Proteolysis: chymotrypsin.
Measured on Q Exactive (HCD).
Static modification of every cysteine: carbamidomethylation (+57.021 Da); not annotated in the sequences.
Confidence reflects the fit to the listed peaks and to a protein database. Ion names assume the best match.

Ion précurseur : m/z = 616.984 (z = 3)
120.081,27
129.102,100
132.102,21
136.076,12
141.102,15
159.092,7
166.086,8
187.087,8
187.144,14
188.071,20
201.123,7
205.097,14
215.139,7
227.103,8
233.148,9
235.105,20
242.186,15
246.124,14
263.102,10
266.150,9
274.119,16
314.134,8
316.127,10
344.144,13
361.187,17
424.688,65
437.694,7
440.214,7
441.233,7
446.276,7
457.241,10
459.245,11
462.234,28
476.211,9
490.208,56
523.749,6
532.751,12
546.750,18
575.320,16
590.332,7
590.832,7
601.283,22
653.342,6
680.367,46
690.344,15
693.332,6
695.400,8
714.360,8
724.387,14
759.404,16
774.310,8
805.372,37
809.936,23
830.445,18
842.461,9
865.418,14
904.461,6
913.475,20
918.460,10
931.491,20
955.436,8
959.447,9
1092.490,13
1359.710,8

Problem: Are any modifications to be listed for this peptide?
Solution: Modifications to report: none.

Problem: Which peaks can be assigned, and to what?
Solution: 120.081 (immonium F); 141.102 (b3-18^2+); 159.092 (immonium W); 187.087 (y1-18); 205.097 (y1); 242.186 (b2); 314.134 (internal PTD); 316.127 (y2-18); 344.144 (internal LDD); 446.276 (b4); 457.241 (b9-18^2+); 462.234 (y3); 575.320 (y4); 690.344 (y5); 693.332 (y12-18^2+); 759.404 (b7); 805.372 (y6); 830.445 (b8); 913.475 (b9-18); 918.460 (y7); 931.491 (b9)

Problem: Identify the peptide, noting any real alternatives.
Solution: IKGFPTDATLDDIKEW
Match probability: 0.99

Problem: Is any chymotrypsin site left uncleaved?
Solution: Count: 1. Location: after L10.

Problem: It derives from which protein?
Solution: Lupus La protein (SSB, P05455), residues 115 to 130.

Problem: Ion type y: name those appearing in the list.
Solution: y1, y3, y4, y5, y6 and y7.

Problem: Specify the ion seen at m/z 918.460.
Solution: For m/z 918.460, the assignment is y7: the last 7 residues (LDDIKEW), charge 1+.